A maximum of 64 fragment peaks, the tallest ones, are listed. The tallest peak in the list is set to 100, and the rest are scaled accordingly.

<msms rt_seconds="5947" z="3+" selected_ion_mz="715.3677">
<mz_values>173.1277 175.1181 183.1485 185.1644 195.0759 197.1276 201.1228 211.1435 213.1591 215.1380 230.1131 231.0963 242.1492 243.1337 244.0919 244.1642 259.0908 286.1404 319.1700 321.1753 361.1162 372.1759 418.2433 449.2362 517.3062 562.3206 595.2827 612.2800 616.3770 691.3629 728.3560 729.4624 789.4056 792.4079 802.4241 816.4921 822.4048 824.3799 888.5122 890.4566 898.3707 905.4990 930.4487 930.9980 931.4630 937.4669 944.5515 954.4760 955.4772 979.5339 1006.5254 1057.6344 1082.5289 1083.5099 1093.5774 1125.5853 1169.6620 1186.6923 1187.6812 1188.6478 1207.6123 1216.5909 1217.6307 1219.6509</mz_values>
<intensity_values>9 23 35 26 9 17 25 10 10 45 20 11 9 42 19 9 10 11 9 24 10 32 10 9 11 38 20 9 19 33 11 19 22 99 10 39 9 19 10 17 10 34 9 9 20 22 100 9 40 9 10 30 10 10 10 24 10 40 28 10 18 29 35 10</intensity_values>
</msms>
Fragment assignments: 230.1131 b2, 321.1753 y3, 449.2362 y4, 562.3206 y5, 691.3629 y6, 792.4079 y7, 824.3799 b7, 905.4990 y8, 937.4669 b8, 1006.5254 y9, 1093.5774 y10, 1207.6123 y11
Peptide call: TQDLTHQLNSTITELQSSK
Confidence in the match: 98%
Formula: C89H150N26O35
Bonds covered: 11 of 18
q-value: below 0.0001
Protein match: RABGAP1 (MEDL_33781, A0A8S3SJC5)
Protein positions: 213-231
Protein's organism: Mytilus edulis
Observed mass: 2143.081 Da
Residues the ladder does not order: T1-Q2, D3-Q7, S17-K19

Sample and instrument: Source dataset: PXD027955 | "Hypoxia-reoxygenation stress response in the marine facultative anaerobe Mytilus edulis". Sample: Mytilus edulis. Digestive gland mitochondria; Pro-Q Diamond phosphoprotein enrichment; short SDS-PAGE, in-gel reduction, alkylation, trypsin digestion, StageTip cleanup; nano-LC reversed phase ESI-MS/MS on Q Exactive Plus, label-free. Sample details: material: digestive gland mitochondria; extract: phosphoprotein enrichment; treatment: normoxic control. Peptides were generated by digestion with trypsin.